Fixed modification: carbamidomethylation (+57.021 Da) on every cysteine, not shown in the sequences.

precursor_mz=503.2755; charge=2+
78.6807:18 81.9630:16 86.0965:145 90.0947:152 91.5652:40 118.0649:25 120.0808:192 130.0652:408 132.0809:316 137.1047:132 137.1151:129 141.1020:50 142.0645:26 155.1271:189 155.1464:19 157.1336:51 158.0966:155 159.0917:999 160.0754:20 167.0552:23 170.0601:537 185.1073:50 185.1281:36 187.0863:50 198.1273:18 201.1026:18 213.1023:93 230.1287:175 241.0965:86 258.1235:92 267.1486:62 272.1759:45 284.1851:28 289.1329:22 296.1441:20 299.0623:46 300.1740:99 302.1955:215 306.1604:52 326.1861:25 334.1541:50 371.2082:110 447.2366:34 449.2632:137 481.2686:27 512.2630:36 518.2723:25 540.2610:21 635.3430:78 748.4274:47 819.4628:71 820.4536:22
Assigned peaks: 86.0965 [imm. L/I] | 120.0808 [imm. F] | 137.1151 [y1-18] | 155.1271 [y1] | 157.1336 [internal AL-28] | 159.0917 [imm. W] | 185.1281 [internal AL] | 230.1287 [a2] | 258.1235 [b2] | 284.1851 [y2-18] | 302.1955 [y2] | 306.1604 [internal WF-28] | 334.1541 [internal WF] | 371.2082 [b3] | 447.2366 [internal LWF] | 449.2632 [y3] | 518.2723 [internal ALWF] | 635.3430 [y4] | 748.4274 [y5] | 819.4628 [y6]
Proposed sequence: WALWFFK(+8) - 99%
PTMs: a heavy SILAC label on K7
Calculated monoisotopic mass: 1004.5364 Da
Precursor mass error: +0.1 ppm
Share of listed intensity explained: 52%
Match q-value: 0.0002

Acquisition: Organism: Homo sapiens. The sample: strain: HEK293; material: cells; extract: streptavidin pulldown; silac mix: light naive cells vs heavy SBP-tagged eIF4A1-expressing cells. Protease for the digest: trypsin. Source instrument: Q Exactive.